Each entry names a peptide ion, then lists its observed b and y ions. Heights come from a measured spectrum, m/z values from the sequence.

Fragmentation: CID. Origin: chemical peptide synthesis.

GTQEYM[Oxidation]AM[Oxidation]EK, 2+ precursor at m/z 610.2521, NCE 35
276.1554:74 (y_2)
416.1776:185 (b_4)
423.1908:111 (y_3)
494.2279:222 (y_4)
531.2175:1000 (y_8^2)
579.2409:370 (b_5)
641.2633:370 (y_5)
726.2763:111 (b_6)
797.3134:74 (b_7)
804.3267:481 (y_6)
933.3693:407 (y_7)
944.3488:74 (b_8)
1073.3915:74 (b_9)

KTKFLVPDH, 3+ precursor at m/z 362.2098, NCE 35
156.0768:280 (y_1)
184.5819:227 (y_3^2)
230.1499:80 (b_2)
234.1161:80 (y_4^2)
253.1603:40 (b_4^2)
271.1037:93 (y_2)
290.6581:13 (y_5^2)
309.7023:93 (b_5^2)
368.1565:1000 (y_3)
428.2398:53 (y_7^2)
465.2764:120 (b_8^2)
467.2249:267 (y_4)
478.7636:400 (y_8^2)
505.3133:40 (b_4)
580.3090:67 (y_5)
618.3973:53 (b_5)
717.4658:27 (b_6)
727.3774:40 (y_6)

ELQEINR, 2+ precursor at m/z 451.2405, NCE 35
175.1190:130 (y_1)
243.1339:50 (b_2)
289.1619:1000 (y_2)
330.1772:270 (y_5^2)
371.1925:70 (b_3)
386.7192:20 (y_6^2)
402.2459:550 (y_3)
500.2351:30 (b_4)
531.2885:650 (y_4)
613.3192:30 (b_5)
659.3471:210 (y_5)
727.3621:20 (b_6)

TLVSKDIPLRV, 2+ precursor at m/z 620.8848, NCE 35
215.1390:210 (b_2)
274.1874:30 (y_2)
314.2074:80 (b_3)
356.7213:30 (y_6^2)
387.2714:20 (y_3)
401.2395:80 (b_4)
420.7687:110 (y_7^2)
427.7527:20 (b_8^2)
464.2847:310 (y_8^2)
484.3242:740 (y_4)
513.8190:1000 (y_9^2)
529.3344:90 (b_5)
562.3453:470 (b_10^2)
570.3610:160 (y_10^2)
597.4083:720 (y_5)
644.3614:310 (b_6)
712.4352:850 (y_6)
757.4454:300 (b_7)
840.5302:270 (y_7)
854.4982:20 (b_8)
927.5622:700 (y_8)
967.5823:30 (b_9)
1026.6306:260 (y_9)

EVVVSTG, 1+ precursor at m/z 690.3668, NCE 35
229.1183:85 (b_2)
264.1190:37 (y_3)
328.1867:402 (b_3)
363.1874:281 (y_4)
427.2551:1000 (b_4)
462.2558:183 (y_5)
514.2871:683 (b_5)
561.3243:37 (y_6)
615.3348:780 (b_6)

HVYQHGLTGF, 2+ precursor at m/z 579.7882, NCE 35
166.0863:39 (y_1)
223.1077:66 (y_2)
237.1346:513 (b_2)
324.1554:276 (y_3)
333.1613:171 (b_5^2)
361.6721:658 (b_6^2)
380.1928:26 (y_7^2)
400.1979:66 (b_3)
418.2141:592 (b_7^2)
437.2395:66 (y_4)
461.7245:26 (y_8^2)
468.7379:921 (b_8^2)
494.2609:79 (y_5)
497.2487:1000 (b_9^2)
511.2587:26 (y_9^2)
528.2565:184 (b_4)
631.3198:263 (y_6)
665.3154:382 (b_5)
722.3369:158 (b_6)
759.3784:26 (y_7)
835.4210:671 (b_7)
922.4418:869 (y_8)
936.4686:26 (b_8)
993.4901:39 (b_9)
1021.5101:184 (y_9)

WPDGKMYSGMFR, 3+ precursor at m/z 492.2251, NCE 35
175.1190:20 (y_1)
227.1176:20 (y_3^2)
255.6283:20 (y_4^2)
284.1393:40 (b_2)
299.1443:90 (y_5^2)
322.1874:70 (y_2)
380.6760:60 (y_6^2)
399.1663:30 (b_3)
439.6969:30 (b_7^2)
446.1962:40 (y_7^2)
453.2278:70 (y_3)
456.1878:10 (b_4)
483.2129:320 (b_8^2)
510.2493:250 (y_4)
511.7237:70 (b_9^2)
538.7545:330 (y_9^2)
577.2439:40 (b_10^2)
584.2827:30 (b_5)
596.2679:360 (y_10^2)
597.2814:290 (y_5)
644.7943:1000 (y_11^2)
715.3232:10 (b_6)
760.3447:80 (y_6)
891.3851:110 (y_7)

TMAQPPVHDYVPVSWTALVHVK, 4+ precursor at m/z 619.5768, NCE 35
233.0954:40 (b_2)
432.1911:20 (b_4)
482.3085:10 (y_4)
595.3926:20 (y_5)
666.4297:30 (y_6)
682.0387:390 (y_18^3)
725.3651:20 (b_7)
748.4039:1000 (y_20^3)
749.9245:30 (y_13^2)
767.4774:20 (y_7)
792.0840:30 (y_21^3)
807.4379:10 (y_14^2)
1022.5544:60 (y_18^2)

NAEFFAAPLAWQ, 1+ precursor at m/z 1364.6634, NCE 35
614.3297:810 (y_5)
680.3038:10 (b_6)
685.3668:200 (y_6)
751.3409:120 (b_7)
756.4039:70 (y_7)
848.3937:20 (b_8)
903.4723:60 (y_8)
961.4778:140 (b_9)
1032.5149:550 (b_10)
1050.5408:70 (y_9)
1179.5834:40 (y_10)
1218.5942:1000 (b_11)